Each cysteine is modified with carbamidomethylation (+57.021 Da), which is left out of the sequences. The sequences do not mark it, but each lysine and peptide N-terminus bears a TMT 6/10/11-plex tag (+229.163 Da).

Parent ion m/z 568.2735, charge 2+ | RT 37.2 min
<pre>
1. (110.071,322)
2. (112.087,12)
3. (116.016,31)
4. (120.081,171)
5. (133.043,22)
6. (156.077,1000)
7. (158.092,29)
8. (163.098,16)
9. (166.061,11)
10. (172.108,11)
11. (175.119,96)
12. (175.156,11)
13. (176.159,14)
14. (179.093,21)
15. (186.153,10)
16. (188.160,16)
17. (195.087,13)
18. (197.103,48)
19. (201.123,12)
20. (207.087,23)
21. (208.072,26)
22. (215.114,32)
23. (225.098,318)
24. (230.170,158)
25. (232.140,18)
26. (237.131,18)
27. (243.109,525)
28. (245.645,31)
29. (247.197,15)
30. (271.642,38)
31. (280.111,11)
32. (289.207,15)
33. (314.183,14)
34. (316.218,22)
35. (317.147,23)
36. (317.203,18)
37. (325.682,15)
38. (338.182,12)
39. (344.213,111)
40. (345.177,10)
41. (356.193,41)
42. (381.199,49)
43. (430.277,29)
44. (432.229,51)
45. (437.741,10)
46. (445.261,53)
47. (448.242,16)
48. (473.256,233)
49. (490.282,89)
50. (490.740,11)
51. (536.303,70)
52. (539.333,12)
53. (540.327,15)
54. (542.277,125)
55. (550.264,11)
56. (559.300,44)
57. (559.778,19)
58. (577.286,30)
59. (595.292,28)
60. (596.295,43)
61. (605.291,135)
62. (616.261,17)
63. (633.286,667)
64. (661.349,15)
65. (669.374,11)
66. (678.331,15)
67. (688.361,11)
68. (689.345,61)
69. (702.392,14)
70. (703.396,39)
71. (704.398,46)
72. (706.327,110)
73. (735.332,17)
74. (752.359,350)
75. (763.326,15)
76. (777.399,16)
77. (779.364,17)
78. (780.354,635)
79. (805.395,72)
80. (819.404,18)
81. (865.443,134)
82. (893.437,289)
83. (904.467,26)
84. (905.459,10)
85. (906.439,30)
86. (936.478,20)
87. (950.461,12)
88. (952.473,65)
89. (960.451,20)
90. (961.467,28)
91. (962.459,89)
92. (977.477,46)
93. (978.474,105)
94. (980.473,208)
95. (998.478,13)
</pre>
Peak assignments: 110.071 is immonium H; 120.081 is immonium F; 133.043 is immonium C(cam); 156.077 is y1; 201.123 is int. LS; 225.098 is y2-18; 230.170 is intact tag; 243.109 is y2; 316.218 is a1; 338.182 is y3-18; 344.213 is b1; 356.193 is y3; 445.261 is a2; 473.256 is b2; 605.291 is a3; 616.261 is b3-17; 633.286 is b3; 752.359 is a4; 763.326 is b4-17; 780.354 is b4; 865.443 is a5; 893.437 is b5; 952.473 is a6; 962.459 is b6-18; 980.473 is b6
Proposed sequence: NECFLSH (confidence 98%)
Molecular formula: C46[13C]4H75N12[15N]O15S
Calculated mass: 1134.5331 Da
Mass error: -0.6 ppm
Bond coverage: 6 of 6
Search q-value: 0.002
Stretches of unproven order: none

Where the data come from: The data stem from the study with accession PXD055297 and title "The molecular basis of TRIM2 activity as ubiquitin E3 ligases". Organisms in this study: Homo sapiens and Mus musculus. Sample details: method: TMT isobaric labelling, high pH reversed-phase fractionation, nanoLC-MS/MS DDA; fraction: fraction 7. The peptides result from digestion with trypsin. Acquired with HCD fragmentation.